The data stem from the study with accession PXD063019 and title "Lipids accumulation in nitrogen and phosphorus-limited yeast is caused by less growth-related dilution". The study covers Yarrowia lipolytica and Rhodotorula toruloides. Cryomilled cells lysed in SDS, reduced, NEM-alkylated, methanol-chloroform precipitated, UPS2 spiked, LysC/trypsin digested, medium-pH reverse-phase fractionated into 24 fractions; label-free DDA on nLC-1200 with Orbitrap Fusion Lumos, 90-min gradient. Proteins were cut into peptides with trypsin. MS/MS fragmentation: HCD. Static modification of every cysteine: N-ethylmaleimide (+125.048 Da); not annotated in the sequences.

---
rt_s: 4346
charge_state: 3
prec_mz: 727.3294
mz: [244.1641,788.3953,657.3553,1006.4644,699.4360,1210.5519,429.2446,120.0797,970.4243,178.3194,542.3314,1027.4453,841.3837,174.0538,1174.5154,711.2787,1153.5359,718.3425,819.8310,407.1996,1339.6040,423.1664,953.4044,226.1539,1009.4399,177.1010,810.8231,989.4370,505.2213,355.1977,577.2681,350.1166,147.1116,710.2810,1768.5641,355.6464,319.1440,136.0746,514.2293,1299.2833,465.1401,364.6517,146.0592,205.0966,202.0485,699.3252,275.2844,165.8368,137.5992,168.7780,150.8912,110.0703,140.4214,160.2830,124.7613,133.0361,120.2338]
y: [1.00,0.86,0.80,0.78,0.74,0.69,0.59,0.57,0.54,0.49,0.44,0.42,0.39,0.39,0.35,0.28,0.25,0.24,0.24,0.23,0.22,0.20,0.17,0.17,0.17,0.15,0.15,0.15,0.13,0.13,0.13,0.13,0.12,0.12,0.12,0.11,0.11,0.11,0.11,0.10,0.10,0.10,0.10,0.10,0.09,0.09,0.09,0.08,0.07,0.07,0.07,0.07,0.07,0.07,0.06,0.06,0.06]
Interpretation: QLHSM[+15.9949]DLEGFW[+31.9898]MDIGQPK 70%; alternatively QLH[+15.9949]SMDLEGFW[+31.9898]MDIGQPK 20%
Localization is not certain.
Precursor neutral mass: 2178.966 Da
Peak annotations (top candidate): 147.1116: y1, 244.1641: y2, 429.2446: y4, 542.3314: y5, 657.3553: y6, 788.3953: y7, 1006.4644: y8, 1153.5359: y9, 577.2681: y9²⁺, 1210.5519: y10, 1339.6040: y11, 364.6517: b6²⁺, 841.3837: b7, 970.4243: b8, 1027.4453: b9, 514.2293: b9²⁺, 1174.5154: b10, 819.8310: b13²⁺, 226.1539: y2-H2O, 355.1977: y3-NH3, 989.4370: y8-NH3, 710.2810: b6-H2O, 711.2787: b6-NH3, 355.6464: b6-H2O²⁺, 953.4044: b8-NH3, 1009.4399: b9-H2O, 505.2213: b9-H2O²⁺, 810.8231: b13-H2O²⁺, 177.1010: int(GF-CO), 205.0966: int(GF), 350.1166: int(W[+31.9898]M), 423.1664: int(GFW[+31.9898]), 465.1401: int(W[+31.9898]MD), 110.0703: immonium H, 120.0797: immonium F